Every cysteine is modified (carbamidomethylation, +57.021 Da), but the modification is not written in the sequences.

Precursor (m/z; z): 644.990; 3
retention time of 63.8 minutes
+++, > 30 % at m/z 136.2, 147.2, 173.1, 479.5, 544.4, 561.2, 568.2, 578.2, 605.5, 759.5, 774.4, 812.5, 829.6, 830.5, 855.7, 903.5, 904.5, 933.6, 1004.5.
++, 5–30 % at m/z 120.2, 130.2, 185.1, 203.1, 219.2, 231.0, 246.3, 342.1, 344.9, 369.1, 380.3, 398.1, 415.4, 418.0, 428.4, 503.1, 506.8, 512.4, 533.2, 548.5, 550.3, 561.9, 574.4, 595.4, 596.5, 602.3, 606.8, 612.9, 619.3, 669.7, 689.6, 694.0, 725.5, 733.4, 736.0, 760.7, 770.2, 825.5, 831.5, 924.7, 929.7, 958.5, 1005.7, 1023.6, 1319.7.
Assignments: y1-17 (130.2) | imm(Y) (136.2) | y1 (147.2) | y2 (246.3) | b4 (369.1) | y9(2+) (503.1) | b11-18(2+) (506.8) | y5 (544.4) | y12(2+) (669.7) | b8 (759.5) | y7 (774.4) | b9 (830.5) | b9+i (831.5) | y8 (903.5) | b10 (929.7) | y9 (1004.5) | y9+i (1005.7) | y12-18 (1319.7)
Putative IDs: {"VGPDGAVYAVTEDDGQIVK": "confident"}
Mods: none
Explained intensity: 38%

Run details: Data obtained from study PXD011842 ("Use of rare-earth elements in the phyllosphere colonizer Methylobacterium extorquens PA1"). Sample species: Methylorubrum extorquens PA1. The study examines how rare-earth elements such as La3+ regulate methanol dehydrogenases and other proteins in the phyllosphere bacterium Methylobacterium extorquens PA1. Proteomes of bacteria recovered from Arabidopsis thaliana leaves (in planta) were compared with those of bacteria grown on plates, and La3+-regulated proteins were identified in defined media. The sample: strain: PA1; material: bacterial cells. Protease: trypsin. Mass spectrometer Orbitrap Fusion, fragmentation HCD. Fragment tolerance: 0.5 m/z.